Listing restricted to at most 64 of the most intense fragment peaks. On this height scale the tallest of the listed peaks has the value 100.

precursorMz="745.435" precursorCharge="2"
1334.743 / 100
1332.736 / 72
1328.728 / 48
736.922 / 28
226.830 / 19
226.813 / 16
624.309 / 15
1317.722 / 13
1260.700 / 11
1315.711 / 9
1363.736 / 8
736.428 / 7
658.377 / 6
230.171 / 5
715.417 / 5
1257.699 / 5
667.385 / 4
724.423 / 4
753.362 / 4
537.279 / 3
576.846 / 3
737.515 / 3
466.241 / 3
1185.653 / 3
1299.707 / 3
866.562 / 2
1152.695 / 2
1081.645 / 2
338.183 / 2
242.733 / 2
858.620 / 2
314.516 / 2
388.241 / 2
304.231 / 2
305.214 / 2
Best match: (+304.21)-K(+304.21)ESAGAYR
Chance of being right: 99%
Molecular formula: C53[13C]14H110N14[15N]4O19
Intensity explained: 20%
Cleavages seen: 7 of 7
Order taken from the database: none
Peak labels:
305.21 → whole tag
338.18 → y2+
466.24 → y4+
537.28 → y5+
576.85 → b6++
624.31 → y6+
658.38 → b7++
736.43 → prec-H2O++
736.92 → prec-NH3++
737.52 → b1+
753.36 → y7+
866.56 → b2+
1081.65 → b5+
1152.70 → b6+

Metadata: Proteolysis: trypsin. Which instrument? Orbitrap Fusion Lumos.